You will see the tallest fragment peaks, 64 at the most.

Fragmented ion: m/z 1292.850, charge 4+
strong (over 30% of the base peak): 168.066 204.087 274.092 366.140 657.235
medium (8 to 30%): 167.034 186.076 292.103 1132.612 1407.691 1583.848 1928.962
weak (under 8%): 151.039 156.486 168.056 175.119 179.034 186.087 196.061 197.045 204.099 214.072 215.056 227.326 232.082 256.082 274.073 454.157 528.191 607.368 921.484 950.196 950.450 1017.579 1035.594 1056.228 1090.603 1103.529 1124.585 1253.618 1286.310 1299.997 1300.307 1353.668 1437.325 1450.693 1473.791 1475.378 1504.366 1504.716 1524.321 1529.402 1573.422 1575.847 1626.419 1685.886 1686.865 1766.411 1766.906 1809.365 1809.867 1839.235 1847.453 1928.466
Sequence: no peptide assigned

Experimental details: Recorded for this sample: material: plasma. The protein sample was treated with trypsin for digestion. Ion dissociation was performed by HCD.